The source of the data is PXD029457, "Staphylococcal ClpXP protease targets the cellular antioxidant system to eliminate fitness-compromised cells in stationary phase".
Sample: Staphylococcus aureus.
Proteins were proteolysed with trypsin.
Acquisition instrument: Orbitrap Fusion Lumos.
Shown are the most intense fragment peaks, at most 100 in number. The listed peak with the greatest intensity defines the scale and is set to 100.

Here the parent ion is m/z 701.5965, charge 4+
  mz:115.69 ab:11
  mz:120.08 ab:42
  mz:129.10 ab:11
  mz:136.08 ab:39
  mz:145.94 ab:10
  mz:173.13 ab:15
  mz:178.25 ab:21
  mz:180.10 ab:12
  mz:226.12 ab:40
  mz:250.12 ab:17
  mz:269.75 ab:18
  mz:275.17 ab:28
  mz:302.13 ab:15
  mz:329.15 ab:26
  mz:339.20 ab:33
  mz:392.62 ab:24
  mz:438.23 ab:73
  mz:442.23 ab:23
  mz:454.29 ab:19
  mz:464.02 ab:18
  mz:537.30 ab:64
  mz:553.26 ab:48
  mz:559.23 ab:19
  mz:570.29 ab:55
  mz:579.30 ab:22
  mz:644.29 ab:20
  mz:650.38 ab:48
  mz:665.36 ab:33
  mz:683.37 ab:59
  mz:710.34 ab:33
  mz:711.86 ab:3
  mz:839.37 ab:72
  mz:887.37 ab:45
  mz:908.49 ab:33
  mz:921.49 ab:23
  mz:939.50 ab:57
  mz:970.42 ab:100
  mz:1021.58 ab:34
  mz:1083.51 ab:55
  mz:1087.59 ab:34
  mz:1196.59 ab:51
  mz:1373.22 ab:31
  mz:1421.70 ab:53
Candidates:
1. ATEEQAQELLNNVNYFGTMLVYAGK (0.90)
Elemental formula: C124H191N31O41S
Precursor error: +1.2 ppm
Backbone bonds with an ion: 8 of 24
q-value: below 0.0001
Residues the ladder does not order: A1-E3, E4-Q5, A6-E8, L9-F16, G17-M19, A23-K25
Identified fragments: y4 = 438.23, y5 = 537.30, y9 = 939.50, y6 = 650.38, b8 = 887.37, imm. F = 120.08, imm. Y = 136.08, y3 = 275.17, internal EQA = 329.15, y9-H2O = 921.49, b5 = 559.23, b3 = 302.13, y1-H2O = 129.10
Probable co-eluting peptide: QIDNVIPQLIMEMTTETK [z=3] - b5 = 570.29, y5 = 579.30, b6 = 683.37, y6 = 710.34, y7 = 839.37, y8 = 970.42, y9 = 1083.51, y10 = 1196.59, y12 = 1421.70